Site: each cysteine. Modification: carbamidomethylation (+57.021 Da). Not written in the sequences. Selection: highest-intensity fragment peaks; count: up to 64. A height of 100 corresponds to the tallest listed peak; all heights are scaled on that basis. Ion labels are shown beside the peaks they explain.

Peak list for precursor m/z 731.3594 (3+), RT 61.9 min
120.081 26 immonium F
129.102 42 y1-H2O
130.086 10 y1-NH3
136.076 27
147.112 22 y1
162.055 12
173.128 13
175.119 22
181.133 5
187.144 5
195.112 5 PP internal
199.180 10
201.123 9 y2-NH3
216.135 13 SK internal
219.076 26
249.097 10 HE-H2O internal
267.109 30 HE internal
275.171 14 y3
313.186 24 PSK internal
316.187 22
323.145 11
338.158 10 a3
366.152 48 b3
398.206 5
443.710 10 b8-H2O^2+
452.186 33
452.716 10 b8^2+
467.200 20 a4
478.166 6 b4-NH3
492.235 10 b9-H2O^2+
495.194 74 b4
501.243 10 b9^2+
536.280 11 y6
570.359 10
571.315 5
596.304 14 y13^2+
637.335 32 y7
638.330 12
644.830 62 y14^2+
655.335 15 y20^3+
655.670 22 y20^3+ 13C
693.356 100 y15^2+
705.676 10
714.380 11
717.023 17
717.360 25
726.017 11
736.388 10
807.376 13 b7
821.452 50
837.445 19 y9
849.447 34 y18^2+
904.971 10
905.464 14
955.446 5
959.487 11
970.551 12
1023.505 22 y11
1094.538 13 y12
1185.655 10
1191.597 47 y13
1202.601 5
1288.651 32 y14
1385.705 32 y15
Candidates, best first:
1. [Carbamyl]-GQHEPSKPPPAGETVTGGFGAK (0.99)
Precursor error: -4.3 ppm
Protein's organism: Homo sapiens
Neutral mass: 2191.056 Da
Residues whose order the peaks leave open: G1-Q2, P5-K7, G12-E13, T14-V15, G17-F19, G20-A21

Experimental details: organism=Homo sapiens. Recorded for this sample: run type: fraction series; strain: HEK293; material: cells; dose: 250 µg peptide; fraction: 04. Protease for the digest: trypsin. The spectra were recorded with HCD fragmentation.